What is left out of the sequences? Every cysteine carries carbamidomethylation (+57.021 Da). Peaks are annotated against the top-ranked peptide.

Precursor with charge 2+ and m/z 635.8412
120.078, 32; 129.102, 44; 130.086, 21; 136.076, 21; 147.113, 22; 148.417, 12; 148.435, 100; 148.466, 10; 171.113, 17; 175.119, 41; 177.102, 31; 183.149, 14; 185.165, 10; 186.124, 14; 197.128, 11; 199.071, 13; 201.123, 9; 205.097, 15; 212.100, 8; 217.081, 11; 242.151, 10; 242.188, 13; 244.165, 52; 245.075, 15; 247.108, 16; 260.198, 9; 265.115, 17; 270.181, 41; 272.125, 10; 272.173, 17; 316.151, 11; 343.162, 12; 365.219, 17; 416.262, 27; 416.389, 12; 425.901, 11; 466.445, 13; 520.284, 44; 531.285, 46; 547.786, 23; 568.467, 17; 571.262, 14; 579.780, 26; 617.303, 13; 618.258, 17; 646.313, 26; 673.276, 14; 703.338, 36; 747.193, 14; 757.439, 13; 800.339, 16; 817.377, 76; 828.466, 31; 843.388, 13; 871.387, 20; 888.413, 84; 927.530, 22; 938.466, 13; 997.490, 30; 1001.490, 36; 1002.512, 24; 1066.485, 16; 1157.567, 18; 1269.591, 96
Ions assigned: y8 888.413, y7 817.377, y4 531.285, b3 270.181, y1 175.119, y6 703.338, y9 1001.490, y3 416.262, y5 646.313, y8-NH3 871.387, b2 171.113, y7-NH3 800.339, a3 242.188, y6-H2O(2+) 343.162
Rank 1: LGVIANGN[Deamidated]DIQR [almost certain]
Modifications: deamidation on N8
Elemental formula: C53H91N17O19
Calculated monoisotopic mass: 1269.6677 Da
Mass error: +0.1 ppm
Explained intensity: 32%
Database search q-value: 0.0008
Protein match: Proteasome subunit beta (g.29147, A0A1B6EJL9)
Residues: 200-211
Order not fixed by the main ion series: L1-G2, I10-Q11

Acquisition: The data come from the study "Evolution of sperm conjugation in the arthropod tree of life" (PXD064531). Conditions of this sample: organism: Cuerna striata; material: spermatostyles (pooled from several males); extract: SDS-PAGE gel slice, in-gel tryptic digest; fraction: gel slice 3. Proteolytic enzyme: trypsin. The peptides were measured on Orbitrap Fusion Lumos.